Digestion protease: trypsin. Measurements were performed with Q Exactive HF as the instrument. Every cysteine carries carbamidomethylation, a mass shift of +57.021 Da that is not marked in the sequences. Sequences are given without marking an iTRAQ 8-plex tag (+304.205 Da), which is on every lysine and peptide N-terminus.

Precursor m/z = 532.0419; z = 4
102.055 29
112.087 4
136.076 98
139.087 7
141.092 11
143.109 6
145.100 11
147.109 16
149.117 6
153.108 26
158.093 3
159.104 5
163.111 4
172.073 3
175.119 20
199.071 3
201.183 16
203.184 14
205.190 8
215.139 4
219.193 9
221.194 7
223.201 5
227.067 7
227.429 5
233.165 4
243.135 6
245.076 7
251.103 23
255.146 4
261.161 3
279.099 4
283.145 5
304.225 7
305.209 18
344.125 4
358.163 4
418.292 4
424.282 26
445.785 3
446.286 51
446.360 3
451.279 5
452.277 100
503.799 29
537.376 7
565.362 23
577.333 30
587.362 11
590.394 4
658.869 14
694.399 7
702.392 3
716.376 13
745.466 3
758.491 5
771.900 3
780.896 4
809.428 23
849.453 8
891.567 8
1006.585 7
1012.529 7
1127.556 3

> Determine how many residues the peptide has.
12 residues in total.

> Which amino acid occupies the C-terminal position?
Arginine (R).

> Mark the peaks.
y1+ at 175.119 | y5+ at 891.567 | y5++ at 446.286 | y6+ at 1006.585 | y6++ at 503.799 | y7++ at 577.333 | y8++ at 658.869 | y9++ at 716.376 | y10++ at 780.896 | b1+ at 452.277 | b2+ at 565.362 | b3+ at 694.399 | b4+ at 809.428 | y1-NH3+ at 158.093 | y2-NH3+ at 590.394 | y10-H2O++ at 771.900 | a1+ at 424.282 | a2+ at 537.376 | int(GN) at 172.073 | int(LE-CO) at 215.139 | int(ED-H2O) at 227.067 | int(LE) at 243.135 | int(ED) at 245.076 | imm E at 102.055 | imm R-NH3 at 112.087 | imm Y at 136.076 | intact tag at 305.209

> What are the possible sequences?
  FLEDYFDGNLKR, probability 99%

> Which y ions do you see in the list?
y1, y5, y6, y7, y8, y9 and y10.